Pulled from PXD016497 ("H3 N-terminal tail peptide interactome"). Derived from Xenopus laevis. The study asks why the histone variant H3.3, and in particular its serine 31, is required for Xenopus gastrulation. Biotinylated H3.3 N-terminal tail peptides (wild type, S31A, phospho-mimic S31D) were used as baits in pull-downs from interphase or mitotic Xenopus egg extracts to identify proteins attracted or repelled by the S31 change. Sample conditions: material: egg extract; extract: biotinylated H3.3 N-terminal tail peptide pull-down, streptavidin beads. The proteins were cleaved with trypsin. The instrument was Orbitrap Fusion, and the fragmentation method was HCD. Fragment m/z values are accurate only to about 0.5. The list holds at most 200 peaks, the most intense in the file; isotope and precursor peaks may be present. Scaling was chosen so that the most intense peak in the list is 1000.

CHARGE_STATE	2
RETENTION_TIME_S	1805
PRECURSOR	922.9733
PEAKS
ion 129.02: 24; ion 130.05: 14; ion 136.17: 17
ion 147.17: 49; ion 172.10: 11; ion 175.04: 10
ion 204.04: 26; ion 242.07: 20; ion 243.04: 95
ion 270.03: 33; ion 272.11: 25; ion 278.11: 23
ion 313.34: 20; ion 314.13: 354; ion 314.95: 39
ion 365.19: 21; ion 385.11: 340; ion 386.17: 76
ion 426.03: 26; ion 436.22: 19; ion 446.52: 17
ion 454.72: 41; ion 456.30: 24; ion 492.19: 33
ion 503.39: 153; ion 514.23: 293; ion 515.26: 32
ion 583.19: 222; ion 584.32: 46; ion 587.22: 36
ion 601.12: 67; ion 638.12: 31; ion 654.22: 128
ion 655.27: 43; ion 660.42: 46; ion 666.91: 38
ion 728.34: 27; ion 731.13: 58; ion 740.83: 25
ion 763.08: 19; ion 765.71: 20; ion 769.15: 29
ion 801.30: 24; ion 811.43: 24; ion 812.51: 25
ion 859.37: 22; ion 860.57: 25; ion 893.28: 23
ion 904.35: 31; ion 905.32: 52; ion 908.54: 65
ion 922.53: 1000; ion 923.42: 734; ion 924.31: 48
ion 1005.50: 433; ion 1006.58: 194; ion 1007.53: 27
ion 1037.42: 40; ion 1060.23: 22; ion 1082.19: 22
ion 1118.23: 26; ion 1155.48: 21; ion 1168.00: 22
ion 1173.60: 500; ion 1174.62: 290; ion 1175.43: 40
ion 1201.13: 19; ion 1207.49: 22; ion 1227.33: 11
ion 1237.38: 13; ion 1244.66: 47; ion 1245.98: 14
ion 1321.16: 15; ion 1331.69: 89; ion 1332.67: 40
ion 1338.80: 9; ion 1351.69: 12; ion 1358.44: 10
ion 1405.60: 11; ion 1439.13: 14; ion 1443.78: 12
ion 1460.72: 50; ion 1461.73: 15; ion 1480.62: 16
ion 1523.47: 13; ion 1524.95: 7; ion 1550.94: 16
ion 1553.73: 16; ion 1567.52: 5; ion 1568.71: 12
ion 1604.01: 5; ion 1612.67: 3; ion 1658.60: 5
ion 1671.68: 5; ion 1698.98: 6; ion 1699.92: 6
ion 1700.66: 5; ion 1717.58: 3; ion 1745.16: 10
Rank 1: [+42.0106]-AEAAESAPAPPPAEPAAKK
Probability: 0.99
Modifications: acetylation on the N-terminus; Chemical formula: C81H129N21O28; Precursor error: +0.2 ppm; Explained intensity: 55%
Assigned peaks:
  129.02 y1-H2O
  147.17 y1
  243.04 b2
  314.13 b3
  385.11 b4
  386.17 b4 isotope
  454.72 y9 2+
  503.39 y10 2+
  514.23 b5 or y5
  583.19 b6-H2O
  584.32 b6-H2O isotope
  601.12 b6
  654.22 b7-H2O
  655.27 b7-H2O isotope
  731.13 y15 2+
  769.15 b8
  811.43 y8
  908.54 y9
  1005.50 y10
  1006.58 y10 isotope
  1173.60 y12
  1174.62 y12 isotope
  1244.66 y13
  1331.69 y14
  1332.67 y14 isotope
  1443.78 y15-NH3
  1460.72 y15
  1461.73 y15 isotope